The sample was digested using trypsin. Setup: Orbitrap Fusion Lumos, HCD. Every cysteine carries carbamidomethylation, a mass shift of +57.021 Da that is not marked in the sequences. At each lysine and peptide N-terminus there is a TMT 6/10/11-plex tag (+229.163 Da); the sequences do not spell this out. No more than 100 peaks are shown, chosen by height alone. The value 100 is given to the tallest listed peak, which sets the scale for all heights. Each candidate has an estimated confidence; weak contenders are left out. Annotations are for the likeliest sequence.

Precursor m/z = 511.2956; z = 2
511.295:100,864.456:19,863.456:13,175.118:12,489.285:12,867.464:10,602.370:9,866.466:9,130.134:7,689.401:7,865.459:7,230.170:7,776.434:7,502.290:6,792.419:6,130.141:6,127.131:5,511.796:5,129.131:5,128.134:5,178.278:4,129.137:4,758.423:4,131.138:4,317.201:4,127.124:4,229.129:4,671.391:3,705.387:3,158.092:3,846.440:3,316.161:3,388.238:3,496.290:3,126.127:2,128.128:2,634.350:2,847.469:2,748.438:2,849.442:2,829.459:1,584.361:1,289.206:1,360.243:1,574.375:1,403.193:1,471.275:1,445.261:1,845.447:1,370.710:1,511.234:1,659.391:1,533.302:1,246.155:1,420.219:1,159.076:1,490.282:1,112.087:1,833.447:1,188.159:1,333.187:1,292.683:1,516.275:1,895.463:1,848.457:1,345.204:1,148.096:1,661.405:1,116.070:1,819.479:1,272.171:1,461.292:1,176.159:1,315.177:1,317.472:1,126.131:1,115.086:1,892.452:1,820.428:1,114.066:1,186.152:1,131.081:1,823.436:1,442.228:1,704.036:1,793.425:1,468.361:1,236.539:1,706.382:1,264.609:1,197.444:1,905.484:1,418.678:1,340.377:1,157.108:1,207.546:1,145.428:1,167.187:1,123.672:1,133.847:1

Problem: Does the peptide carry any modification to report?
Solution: No.

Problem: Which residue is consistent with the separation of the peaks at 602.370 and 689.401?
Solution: gap=87.031; residue=serine (S); residue mass=87.032

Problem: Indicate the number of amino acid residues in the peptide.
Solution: Its length is 8 residues.

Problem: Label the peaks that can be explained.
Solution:
175.118: y1
246.155: y2
333.187: y3
420.219: y4
533.302: y5
634.350: y6
705.387: y7
317.201: b1
388.238: b2
489.285: b3
602.370: b4
689.401: b5
776.434: b6
847.469: b7
157.108: y1-H2O
158.092: y1-NH3
229.129: y2-NH3
315.177: y3-H2O
316.161: y3-NH3
403.193: y4-NH3
516.275: y5-NH3
471.275: b3-H2O
584.361: b4-H2O
671.391: b5-H2O
758.423: b6-H2O
829.459: b7-H2O
289.206: a1
360.243: a2
461.292: a3
574.375: a4
661.405: a5
748.438: a6
819.479: a7
502.290: prec-H2O++
511.295: prec++
131.081: internal SA-CO
159.076: internal SA
112.087: imm(R-NH3)
230.170: intact tag
126.127: tag reporter
126.131: tag reporter
127.124: tag reporter
127.131: tag reporter
128.128: tag reporter
128.134: tag reporter
129.131: tag reporter
129.137: tag reporter
130.134: tag reporter
130.141: tag reporter
131.138: tag reporter
511.796: prec++ isotope

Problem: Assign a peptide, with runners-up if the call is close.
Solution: SATLSSAR (confidence 0.99)

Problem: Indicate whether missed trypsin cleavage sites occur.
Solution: It has none.

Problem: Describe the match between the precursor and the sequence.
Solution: The calculated m/z is 511.2956, so the error is 0.0 ppm.

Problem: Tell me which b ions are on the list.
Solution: b1, b2, b3, b4, b5, b6 and b7.

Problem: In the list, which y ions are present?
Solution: y1, y2, y3, y4, y5, y6 and y7.